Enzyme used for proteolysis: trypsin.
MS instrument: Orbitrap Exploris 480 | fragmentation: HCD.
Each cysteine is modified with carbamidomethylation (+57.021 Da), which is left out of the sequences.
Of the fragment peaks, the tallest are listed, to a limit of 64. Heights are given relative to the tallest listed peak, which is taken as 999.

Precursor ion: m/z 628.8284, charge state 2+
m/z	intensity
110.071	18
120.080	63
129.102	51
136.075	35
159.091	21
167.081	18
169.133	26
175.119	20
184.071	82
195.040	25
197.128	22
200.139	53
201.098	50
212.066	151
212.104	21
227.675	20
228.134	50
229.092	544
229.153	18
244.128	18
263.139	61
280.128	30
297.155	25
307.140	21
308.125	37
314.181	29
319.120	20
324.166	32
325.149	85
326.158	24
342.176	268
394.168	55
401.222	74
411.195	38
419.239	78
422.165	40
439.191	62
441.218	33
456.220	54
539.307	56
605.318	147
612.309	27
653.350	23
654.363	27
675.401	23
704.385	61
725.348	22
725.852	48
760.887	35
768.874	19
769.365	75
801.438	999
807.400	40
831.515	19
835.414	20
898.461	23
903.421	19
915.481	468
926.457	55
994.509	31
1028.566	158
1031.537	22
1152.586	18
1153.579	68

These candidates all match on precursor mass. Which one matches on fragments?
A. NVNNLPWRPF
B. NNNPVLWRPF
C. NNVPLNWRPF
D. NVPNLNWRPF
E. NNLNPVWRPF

Final answer: E, NNLNPVWRPF. How many b and y ions match? 4 for A, 6 for B, 6 for C, 4 for D and 12 for E.

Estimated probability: 99%
Assignments: 263.139 y2, 419.239 y3, 605.318 y4, 704.385 y5, 801.438 y6, 401.222 y6++, 915.481 y7, 1028.566 y8, 229.092 b2, 342.176 b3, 456.220 b4, 994.509 b8, 898.461 y7-NH3, 212.066 b2-NH3, 324.166 b3-H2O, 325.149 b3-NH3, 439.191 b4-NH3, 201.098 a2, 314.181 a3, 169.133 internal PV-CO, 197.128 internal PV, 200.139 internal NL-CO, 212.104 internal NP, 228.134 internal NL, 539.307 internal PVWR, 120.080 imm. F, 159.091 imm. W